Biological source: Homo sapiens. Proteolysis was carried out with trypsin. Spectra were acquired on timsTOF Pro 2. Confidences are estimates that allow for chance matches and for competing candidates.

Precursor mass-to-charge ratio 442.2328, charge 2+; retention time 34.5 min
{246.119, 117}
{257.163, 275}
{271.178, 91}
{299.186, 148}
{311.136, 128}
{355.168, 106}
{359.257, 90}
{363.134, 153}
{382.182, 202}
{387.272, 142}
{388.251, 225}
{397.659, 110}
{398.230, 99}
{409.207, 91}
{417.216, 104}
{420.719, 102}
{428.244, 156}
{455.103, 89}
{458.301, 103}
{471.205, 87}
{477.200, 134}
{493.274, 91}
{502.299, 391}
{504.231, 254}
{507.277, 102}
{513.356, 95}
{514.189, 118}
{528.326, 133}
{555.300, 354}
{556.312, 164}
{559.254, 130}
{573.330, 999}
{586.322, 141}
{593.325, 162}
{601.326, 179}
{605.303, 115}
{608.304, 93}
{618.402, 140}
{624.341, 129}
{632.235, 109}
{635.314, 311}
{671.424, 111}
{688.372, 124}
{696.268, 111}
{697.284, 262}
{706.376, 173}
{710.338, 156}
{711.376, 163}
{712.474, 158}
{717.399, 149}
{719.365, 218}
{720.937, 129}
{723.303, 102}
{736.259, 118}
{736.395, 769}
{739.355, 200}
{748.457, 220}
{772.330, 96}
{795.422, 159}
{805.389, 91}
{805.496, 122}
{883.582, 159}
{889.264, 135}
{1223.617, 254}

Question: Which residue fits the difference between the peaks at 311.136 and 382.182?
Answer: The residue mass of alanine (A) is 71.037, which matches the gap of 71.046.

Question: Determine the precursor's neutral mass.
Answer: 882.451 Da, found by subtracting 1.00728 from the m/z and multiplying the difference by 2.

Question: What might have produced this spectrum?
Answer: FYANLQK
Estimated probability: 98%

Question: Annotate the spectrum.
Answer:
388.251	y3
502.299	y4
573.330	y5
736.395	y6
311.136	b2
382.182	b3
556.312	y5-NH3
719.365	y6-NH3

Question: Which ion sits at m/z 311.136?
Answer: The signal at m/z 311.136 is annotated b2: the first 2 residues (FY), charge 1+.

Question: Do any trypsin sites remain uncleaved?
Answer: Zero.

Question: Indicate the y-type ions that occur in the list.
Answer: y3, y4, y5 and y6.